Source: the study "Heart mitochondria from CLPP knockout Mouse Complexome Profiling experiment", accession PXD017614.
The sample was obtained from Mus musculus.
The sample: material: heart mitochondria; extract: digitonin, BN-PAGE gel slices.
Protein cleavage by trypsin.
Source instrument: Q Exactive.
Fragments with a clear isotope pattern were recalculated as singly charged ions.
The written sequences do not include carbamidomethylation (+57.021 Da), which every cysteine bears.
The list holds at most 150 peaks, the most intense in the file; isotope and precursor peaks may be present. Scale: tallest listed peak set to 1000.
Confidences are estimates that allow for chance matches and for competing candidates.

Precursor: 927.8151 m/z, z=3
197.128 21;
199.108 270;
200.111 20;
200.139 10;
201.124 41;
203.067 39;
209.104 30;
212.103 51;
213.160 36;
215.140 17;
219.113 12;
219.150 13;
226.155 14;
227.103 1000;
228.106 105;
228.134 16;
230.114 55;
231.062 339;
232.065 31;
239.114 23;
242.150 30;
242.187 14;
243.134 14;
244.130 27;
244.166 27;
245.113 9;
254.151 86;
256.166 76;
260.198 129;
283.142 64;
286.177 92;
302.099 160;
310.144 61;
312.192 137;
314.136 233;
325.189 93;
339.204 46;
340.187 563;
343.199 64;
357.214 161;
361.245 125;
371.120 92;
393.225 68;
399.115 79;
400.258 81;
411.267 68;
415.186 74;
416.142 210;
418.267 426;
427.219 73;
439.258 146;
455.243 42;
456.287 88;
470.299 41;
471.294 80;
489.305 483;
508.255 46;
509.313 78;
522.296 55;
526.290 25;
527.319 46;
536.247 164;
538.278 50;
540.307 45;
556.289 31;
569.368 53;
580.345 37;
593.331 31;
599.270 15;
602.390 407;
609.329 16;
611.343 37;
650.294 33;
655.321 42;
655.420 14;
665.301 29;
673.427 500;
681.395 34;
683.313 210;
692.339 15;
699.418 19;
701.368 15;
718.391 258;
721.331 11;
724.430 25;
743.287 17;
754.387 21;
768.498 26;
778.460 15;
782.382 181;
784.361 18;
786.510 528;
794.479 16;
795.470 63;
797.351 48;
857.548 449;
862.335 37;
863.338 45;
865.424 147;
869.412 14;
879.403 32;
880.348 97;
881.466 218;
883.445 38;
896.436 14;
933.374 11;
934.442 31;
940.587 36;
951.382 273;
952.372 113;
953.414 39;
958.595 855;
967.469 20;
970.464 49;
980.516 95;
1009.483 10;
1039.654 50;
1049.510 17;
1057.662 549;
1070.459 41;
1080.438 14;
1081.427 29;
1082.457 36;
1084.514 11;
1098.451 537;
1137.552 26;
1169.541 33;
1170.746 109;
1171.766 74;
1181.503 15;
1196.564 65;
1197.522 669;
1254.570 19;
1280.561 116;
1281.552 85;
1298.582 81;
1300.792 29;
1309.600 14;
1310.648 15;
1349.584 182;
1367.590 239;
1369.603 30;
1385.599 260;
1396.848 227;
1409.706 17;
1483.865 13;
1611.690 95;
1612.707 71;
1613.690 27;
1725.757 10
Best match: NDANPETHAFVTSPEIVTALAIAGTLK isolated at M+1
Est. probability: 0.90
PTMs: none
Chemical formula: C123H198N32O41
Monoisotopic mass: 2779.4392 Da
Marked peaks: 201.124 -> y4-NH3++ | 212.103 -> AGT-H2O internal | 230.114 -> AGT internal | 242.150 -> IAG internal | 242.187 -> y2-H2O | 256.166 -> ALA internal | 260.198 -> y2 | 283.142 -> ANP internal | 286.177 -> TAL internal | 314.136 -> SPE internal | 340.187 -> PEI internal | 343.199 -> IAGT internal | 357.214 -> TALA internal | 361.245 -> y3 | 400.258 -> y4-H2O | 415.186 -> TSPE internal | 418.267 -> y4 | 427.219 -> SPEI internal | 439.258 -> PEIV internal | 455.243 -> HAFV internal | 471.294 -> y5-H2O | 489.305 -> y5 | 536.247 -> PETHA internal | 540.307 -> PEIVT internal | 602.390 -> y6 | 611.343 -> PEIVTA internal | 655.420 -> y7-H2O | 673.427 -> y7 | 683.313 -> PETHAF internal | 768.498 -> y8-H2O | 786.510 -> y8 | 797.351 -> b15-NH3++ | 857.548 -> y9 | 862.335 -> b8-NH3 | 863.338 -> b8-NH3 M+1 | 933.374 -> b9-NH3 | 940.587 -> y10-H2O | 958.595 -> y10 | 1039.654 -> y11-H2O | 1057.662 -> y11 | 1080.438 -> b10-NH3 | 1170.746 -> y12 | 1280.561 -> b12-NH3 | 1367.590 -> b13-NH3 | 1396.848 -> y14 | 1483.865 -> y15